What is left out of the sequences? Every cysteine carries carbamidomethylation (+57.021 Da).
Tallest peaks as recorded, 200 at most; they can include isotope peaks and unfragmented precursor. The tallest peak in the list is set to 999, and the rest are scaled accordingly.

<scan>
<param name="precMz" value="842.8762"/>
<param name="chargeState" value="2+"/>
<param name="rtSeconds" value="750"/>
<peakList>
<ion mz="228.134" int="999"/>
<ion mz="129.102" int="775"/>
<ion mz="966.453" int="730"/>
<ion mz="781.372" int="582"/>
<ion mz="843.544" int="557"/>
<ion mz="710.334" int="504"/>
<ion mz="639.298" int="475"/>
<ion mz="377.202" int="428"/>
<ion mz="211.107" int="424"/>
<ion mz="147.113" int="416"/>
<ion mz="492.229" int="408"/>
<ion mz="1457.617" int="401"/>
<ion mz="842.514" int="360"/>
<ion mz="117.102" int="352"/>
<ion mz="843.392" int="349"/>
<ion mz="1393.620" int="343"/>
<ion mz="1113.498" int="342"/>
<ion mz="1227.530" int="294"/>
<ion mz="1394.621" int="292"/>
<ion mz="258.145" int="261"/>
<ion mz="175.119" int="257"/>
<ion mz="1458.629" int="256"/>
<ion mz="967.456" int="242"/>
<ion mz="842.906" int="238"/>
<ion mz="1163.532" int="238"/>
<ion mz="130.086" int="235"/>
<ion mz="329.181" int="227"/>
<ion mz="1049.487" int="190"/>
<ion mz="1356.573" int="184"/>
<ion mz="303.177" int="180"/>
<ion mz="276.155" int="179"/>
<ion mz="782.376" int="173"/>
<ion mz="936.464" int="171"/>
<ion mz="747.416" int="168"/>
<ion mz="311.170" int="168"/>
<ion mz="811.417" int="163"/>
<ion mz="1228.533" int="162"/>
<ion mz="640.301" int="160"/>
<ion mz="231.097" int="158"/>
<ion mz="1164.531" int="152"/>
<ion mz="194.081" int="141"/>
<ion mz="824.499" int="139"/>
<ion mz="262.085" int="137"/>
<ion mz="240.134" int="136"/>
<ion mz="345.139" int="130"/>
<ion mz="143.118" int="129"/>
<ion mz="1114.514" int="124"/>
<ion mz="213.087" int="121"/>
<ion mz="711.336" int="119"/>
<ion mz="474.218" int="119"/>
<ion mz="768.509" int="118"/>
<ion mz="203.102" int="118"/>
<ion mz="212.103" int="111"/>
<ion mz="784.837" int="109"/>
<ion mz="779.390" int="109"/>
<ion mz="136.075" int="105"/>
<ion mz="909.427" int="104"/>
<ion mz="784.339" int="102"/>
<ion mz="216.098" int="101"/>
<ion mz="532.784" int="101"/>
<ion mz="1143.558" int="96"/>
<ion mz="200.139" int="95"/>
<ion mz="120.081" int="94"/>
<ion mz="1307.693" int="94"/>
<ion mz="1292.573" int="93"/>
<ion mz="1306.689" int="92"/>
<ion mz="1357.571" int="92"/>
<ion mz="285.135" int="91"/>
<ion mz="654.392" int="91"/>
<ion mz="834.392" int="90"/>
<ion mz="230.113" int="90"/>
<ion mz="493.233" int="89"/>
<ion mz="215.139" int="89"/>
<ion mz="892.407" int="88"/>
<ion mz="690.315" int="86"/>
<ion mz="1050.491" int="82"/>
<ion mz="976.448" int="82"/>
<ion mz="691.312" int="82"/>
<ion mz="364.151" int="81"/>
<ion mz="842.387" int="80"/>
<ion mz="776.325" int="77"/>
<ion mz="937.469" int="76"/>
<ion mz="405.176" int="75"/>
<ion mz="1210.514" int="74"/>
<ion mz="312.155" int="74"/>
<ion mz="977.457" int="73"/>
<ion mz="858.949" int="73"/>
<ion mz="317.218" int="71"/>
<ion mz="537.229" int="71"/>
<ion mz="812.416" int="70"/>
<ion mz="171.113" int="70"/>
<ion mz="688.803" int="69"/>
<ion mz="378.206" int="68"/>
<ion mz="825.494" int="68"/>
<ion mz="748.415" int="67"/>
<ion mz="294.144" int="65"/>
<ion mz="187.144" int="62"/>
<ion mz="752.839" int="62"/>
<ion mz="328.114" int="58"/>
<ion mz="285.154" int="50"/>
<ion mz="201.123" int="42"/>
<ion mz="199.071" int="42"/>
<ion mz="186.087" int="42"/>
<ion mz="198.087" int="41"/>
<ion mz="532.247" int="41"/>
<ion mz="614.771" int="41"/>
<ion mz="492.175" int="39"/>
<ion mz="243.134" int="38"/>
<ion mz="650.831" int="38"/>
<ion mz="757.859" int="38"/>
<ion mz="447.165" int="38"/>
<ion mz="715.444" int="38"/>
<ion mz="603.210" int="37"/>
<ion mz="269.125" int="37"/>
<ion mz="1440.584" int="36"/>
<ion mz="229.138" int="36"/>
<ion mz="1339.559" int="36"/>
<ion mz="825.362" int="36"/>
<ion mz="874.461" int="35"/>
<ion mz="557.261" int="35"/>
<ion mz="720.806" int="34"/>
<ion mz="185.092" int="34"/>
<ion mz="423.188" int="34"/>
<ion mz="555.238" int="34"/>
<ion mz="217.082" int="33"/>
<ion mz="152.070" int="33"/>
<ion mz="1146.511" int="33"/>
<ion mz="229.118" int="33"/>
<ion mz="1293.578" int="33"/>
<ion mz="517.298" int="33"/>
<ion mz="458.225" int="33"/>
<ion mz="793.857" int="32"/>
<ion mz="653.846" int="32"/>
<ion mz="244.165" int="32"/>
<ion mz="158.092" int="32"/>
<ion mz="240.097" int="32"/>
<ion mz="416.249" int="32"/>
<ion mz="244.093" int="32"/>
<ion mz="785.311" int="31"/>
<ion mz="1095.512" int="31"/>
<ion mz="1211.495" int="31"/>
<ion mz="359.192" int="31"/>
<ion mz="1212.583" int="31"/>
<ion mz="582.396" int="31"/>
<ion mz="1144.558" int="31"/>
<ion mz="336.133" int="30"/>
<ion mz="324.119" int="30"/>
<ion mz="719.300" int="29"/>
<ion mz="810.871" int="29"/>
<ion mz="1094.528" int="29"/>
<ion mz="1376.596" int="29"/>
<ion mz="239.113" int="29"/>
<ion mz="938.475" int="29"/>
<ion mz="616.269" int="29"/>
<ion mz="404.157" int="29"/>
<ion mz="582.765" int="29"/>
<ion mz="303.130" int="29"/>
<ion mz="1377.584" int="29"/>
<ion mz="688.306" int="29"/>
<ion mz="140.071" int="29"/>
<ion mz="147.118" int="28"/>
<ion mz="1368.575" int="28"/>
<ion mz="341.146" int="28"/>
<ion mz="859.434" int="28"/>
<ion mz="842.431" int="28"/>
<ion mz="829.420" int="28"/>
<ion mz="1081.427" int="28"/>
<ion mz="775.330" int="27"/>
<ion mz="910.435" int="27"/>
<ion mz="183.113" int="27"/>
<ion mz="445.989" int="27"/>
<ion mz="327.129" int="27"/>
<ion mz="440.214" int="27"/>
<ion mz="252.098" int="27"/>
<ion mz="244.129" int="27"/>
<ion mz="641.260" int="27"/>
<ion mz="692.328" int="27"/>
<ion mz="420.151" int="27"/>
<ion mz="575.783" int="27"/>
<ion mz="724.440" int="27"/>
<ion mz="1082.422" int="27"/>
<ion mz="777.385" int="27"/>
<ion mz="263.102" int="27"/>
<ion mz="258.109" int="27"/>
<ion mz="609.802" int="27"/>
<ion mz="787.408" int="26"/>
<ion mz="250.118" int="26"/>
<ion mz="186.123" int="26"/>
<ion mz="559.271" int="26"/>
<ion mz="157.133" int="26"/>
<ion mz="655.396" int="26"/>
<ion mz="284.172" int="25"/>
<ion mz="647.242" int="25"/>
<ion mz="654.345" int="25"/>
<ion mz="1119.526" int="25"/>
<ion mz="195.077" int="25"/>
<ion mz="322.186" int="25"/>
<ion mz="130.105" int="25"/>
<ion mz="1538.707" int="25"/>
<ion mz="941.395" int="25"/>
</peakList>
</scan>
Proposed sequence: VQTENM(ox)GQAAFDTEK
Probability correct: 99%
Molecular formula: C69H109N19O28S
Calculated monoisotopic mass: 1683.7410 Da
Matched intensity: 61%
From protein: 3-isopropylmalate dehydrogenase (leuB, A3DHI2)
Measured neutral mass: 1683.738 Da
Order not shown by the fragments: V1-Q2, N5-M6
Explained peaks: 120.08 -> imm F, 129.10 -> y1-H2O, 130.09 -> y1-NH3, 130.11 -> y1-H2O M+1, 147.11 -> y1, 158.09 -> internal GQ-CO, 186.09 -> internal GQ, 199.07 -> internal DT-H2O, 200.14 -> a2, 203.10 -> internal TE-CO, 211.11 -> b2-NH3, 212.10 -> internal QT-H2O, 213.09 -> internal TE-H2O, 216.10 -> internal EN-CO, 217.08 -> internal DT, 228.13 -> b2, 229.14 -> b2 M+1, 230.11 -> internal QT, 231.10 -> internal TE, 244.09 -> internal EN, 258.15 -> y2-H2O, 262.09 -> internal NM(ox), 263.10 -> internal FD, 276.16 -> y2, 311.17 -> b3-H2O, 312.16 -> b3-NH3, 327.13 -> internal TEN-H2O, 329.18 -> b3, 345.14 -> internal TEN, 359.19 -> y3-H2O, 364.15 -> internal FDT, 377.20 -> y3, 378.21 -> y3 M+1, 404.16 -> internal M(ox)GQA, 405.18 -> internal AAFD, 440.21 -> b4-H2O, 447.17 -> internal NM(ox)GQ, 458.23 -> b4, 474.22 -> y4-H2O, 492.18 -> internal TENM(ox), 492.23 -> y4, 493.23 -> y4 M+1, 555.24 -> b5-NH3, 639.30 -> y5, 640.30 -> y5 M+1, 691.31 -> a6, 692.33 -> y6-H2O, 710.33 -> y6, 711.34 -> y6 M+1, 719.30 -> b6, 720.81 -> y13-NH3++, 776.33 -> b7, 781.37 -> y7, 782.38 -> y7 M+1, 784.34 -> y14-H2O++, 784.84 -> y14-NH3++, 892.41 -> y8-NH3, 909.43 -> y8, 910.44 -> y8 M+1, 966.45 -> y9, 967.46 -> y9 M+1, 1049.49 -> y10-CH4SO, 1050.49 -> y10-CH4SO M+1, 1163.53 -> y11-CH4SO, 1164.53 -> y11-CH4SO M+1, 1210.51 -> y11-NH3, 1227.53 -> y11, 1228.53 -> y11 M+1, 1292.57 -> y12-CH4SO, 1293.58 -> y12-CH4SO M+1, 1356.57 -> y12, 1357.57 -> y12 M+1, 1393.62 -> y13-CH4SO, 1394.62 -> y13-CH4SO M+1, 1440.58 -> y13-NH3, 1457.62 -> y13, 1458.63 -> y13 M+1

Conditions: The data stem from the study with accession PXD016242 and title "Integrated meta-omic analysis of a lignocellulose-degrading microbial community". Experimental condition: organism: SEM1b microbial consortium (Ruminiclostridium thermocellum, Coprothermobacter proteolyticus, Methanothermobacter thermautotrophicus and others); material: cells from culture; medium: spruce cellulose medium; time: 13 h. The sample was digested using trypsin. Instrument used: Q Exactive. Fragmentation used: HCD.